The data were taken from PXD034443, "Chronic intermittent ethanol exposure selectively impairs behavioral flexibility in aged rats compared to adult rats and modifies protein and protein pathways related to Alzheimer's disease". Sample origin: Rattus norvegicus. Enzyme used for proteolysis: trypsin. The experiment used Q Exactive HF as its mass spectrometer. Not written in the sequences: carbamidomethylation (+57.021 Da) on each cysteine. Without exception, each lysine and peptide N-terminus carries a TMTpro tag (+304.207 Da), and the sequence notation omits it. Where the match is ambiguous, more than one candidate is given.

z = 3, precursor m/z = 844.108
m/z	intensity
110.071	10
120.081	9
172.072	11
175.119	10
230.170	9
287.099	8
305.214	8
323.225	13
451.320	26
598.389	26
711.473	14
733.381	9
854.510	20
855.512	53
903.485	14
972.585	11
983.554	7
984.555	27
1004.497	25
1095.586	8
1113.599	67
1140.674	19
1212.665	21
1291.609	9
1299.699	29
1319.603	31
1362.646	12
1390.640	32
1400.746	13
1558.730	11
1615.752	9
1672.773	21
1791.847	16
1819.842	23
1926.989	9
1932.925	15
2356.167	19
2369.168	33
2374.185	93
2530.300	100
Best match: SPDREDGEEAPAGGFLFK
Certainty: 99%
Alternatives: nothing close
PTMs: only the fixed ones | Intensity explained: 47% | Backbone bonds with an ion: 10 of 17 | Stretches of unproven order: S1-D3, R4-D6, G7-E9, P11-A12
Assignments:
| m/z | ion |
|---|---|
| 120.081 | Imm-F |
| 305.214 | cleaved tag |
| 451.320 | y1 |
| 598.389 | y2 |
| 711.473 | y3 |
| 972.585 | y6 |
| 1004.497 | b6 |
| 1140.674 | y8 |
| 1291.609 | a9 |
| 1319.603 | b9 |
| 1362.646 | a10 |
| 1390.640 | b10 |
| 1558.730 | b12 |
| 1615.752 | b13 |
| 1672.773 | b14 |
| 1791.847 | a15 |
| 1819.842 | b15 |
| 1926.989 | y15 |
| 1932.925 | b16 |
| 2530.300 | prec |